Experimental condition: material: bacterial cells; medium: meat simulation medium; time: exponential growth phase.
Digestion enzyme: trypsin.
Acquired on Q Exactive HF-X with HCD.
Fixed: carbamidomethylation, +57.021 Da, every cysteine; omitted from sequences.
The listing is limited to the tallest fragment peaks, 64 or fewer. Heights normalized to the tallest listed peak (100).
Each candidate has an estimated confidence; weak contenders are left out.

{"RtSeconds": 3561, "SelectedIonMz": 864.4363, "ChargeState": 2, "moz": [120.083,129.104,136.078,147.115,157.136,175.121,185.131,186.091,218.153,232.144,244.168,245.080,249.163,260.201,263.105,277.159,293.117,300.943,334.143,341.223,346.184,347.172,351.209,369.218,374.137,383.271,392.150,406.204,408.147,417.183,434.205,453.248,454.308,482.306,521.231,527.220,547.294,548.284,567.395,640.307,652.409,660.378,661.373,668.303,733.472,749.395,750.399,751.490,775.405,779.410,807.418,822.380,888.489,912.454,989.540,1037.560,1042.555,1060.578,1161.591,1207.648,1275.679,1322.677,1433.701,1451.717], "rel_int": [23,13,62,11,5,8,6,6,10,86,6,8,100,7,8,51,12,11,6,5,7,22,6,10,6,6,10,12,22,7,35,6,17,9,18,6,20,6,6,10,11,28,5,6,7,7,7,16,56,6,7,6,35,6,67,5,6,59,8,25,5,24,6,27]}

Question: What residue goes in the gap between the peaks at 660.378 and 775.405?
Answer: With a residue mass of 115.027, aspartate (D) matches the gap of 115.027.

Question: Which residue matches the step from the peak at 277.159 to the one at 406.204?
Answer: The distance between the peaks is 129.045, which fits the residue mass of glutamate (E), 129.043.

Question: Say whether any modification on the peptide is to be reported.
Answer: Yes, the peptide has deamidation on N13.

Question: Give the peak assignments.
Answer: 120.083: immonium F, 136.078: immonium Y, 175.121: y(1), 232.144: y(2), 245.080: int(ED), 249.163: a(2), 263.105: int(DF), 277.159: b(2), 293.117: int(YE), 334.143: int(DFA), 347.172: y(3), 374.137: int(EDF-H2O), 392.150: int(EDF), 406.204: b(3), 408.147: int(YED), 417.183: y(4)-NH3, 434.205: y(4), 521.231: b(4), 547.294: y(5), 640.307: a(5), 660.378: y(6), 668.303: b(5), 775.405: y(7), 822.380: b(7)-H2O, 888.489: y(8), 989.540: y(9), 1060.578: y(10), 1207.648: y(11), 1322.677: y(12), 1433.701: y(13)-H2O, 1451.717: y(13)

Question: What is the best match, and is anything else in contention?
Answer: LYEDFATIDLLSN[Deamidated]GR
Match confidence: 99%
Close rivals: none found

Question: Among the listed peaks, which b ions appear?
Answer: b2, b3, b4 and b5.

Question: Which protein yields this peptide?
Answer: LLM class flavin-dependent oxidoreductase (CNY62_03525, A0A1D2LN80, Brochothrix thermosphacta), residues 102 to 116; the same sequence is also encoded elsewhere (other genes: 1).

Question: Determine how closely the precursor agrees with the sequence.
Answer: The m/z calculates to 864.4280, so the error is +9.6 ppm.

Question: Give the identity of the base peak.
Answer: The ion observed at m/z 249.163 is a(2). It represents the first 2 residues (LY), charge 1+, minus CO.